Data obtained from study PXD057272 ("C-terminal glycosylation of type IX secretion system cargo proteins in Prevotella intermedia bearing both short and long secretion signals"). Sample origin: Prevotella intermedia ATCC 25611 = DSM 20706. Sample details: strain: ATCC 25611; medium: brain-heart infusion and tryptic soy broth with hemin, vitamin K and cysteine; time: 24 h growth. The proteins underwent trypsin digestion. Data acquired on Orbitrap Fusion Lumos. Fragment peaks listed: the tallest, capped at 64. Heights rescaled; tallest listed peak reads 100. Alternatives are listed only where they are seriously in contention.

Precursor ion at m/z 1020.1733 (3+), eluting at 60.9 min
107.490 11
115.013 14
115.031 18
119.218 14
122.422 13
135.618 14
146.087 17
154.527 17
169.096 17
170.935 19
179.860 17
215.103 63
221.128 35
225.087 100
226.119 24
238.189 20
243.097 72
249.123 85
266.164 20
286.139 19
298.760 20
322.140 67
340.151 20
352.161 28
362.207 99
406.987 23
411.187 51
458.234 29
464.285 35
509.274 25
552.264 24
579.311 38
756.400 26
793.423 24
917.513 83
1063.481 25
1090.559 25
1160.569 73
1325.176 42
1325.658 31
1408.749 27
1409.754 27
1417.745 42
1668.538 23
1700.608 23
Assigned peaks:
  458.234 y(4)+
  756.400 y(7)+
  1160.569 y(11)+
  793.423 y(16)++
  243.097 b(2)+
  340.151 b(3)+
  411.187 b(4)+
  266.164 y(2)-H2O+
  1408.749 y(15)-CH4SO+
  225.087 b(2)-H2O+
  322.140 b(3)-H2O+
  215.103 a(2)+
  226.119 internal APG
  1409.754 y(15)-CH4SO+ M+1
Proposed peptide: (+26)-ESPAPGGGTISAYMGALGAALGTM(ox)VANLSSHK 40%
Precursor neutral mass: 3057.498 Da